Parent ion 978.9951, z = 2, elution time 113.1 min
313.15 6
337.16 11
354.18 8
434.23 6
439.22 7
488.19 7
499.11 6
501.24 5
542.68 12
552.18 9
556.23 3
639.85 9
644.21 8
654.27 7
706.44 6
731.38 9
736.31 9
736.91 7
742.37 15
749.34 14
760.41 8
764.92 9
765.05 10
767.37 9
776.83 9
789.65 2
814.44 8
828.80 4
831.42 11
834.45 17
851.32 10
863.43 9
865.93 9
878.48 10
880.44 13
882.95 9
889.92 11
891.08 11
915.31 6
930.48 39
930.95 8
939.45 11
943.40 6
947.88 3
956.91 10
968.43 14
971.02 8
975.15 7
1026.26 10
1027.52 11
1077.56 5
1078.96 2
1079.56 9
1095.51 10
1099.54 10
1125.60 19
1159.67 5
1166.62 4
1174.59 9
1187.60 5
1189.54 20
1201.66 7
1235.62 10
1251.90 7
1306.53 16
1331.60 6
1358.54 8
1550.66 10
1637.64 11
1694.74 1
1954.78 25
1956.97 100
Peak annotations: y8 (930.48) | y9 (1077.56) | y14^2 (764.92) | b7 (654.27) | b8 (767.37) | b9 (880.44) | b10 (1027.52) | b8-H2O (749.34)
Top hit: SDPEGPALLFPESELSIR [fairly confident]
Molecular formula: C87H137N21O30; Explained intensity: 14%; Source protein: Zinc transporter ZIP11 (SLC39A11, Q8N1S5); Protein positions: 125-142; Protein's organism: Homo sapiens

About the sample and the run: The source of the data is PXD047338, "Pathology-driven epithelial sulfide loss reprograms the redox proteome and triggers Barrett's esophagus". The sample analysed here came from Homo sapiens. Recorded for this sample: material: esophageal biopsy. Protease: trypsin. The instrument in this experiment was timsTOF Pro 2.